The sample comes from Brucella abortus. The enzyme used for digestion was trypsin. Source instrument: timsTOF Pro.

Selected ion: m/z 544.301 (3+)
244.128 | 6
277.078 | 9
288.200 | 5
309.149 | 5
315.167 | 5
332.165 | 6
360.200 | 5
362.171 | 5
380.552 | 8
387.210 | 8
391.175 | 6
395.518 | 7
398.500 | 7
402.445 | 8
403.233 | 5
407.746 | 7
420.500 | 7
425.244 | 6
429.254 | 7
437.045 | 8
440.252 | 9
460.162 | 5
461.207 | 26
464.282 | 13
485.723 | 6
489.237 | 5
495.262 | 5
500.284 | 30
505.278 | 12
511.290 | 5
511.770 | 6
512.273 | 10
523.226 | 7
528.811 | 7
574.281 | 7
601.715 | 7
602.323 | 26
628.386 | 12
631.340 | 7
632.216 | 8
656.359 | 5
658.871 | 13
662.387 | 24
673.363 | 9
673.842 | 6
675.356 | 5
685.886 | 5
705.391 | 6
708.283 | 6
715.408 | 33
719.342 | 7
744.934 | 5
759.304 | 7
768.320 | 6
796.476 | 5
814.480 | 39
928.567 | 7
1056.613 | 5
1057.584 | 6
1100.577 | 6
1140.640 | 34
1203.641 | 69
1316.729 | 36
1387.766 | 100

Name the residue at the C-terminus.
R = arginine.

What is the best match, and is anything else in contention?
SGVALM(+15.99)EIVSKPDLR, probability 99%

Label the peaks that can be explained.
b3 at 244.128, y2 at 288.200, b4 at 315.167, ALM(+15.99) internal at 332.165, y3 at 403.233, y7^2+ at 407.746, ALM(+15.99)E internal at 461.207, y8^2+ at 464.282, M(+15.99)EIV internal at 489.237, y4 at 500.284, b6-CH4SO at 511.290, y9^2+ at 528.811, y10^2+ at 602.323, y5 at 628.386, y11^2+ at 658.871, y6 at 715.408, y7-H2O at 796.476, y7 at 814.480, y9 at 1056.613, y10 at 1203.641, y11 at 1316.729, y12 at 1387.766

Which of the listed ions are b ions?
b3 and b4.

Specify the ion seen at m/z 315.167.
The ion at m/z 315.167 is b4, corresponding to the first 4 residues (SGVA), charge 1+.

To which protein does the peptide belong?
Aspartyl/glutamyl-tRNA(Asn/Gln) amidotransferase subunit B (gatB, Q57DK8), residues 171 to 185.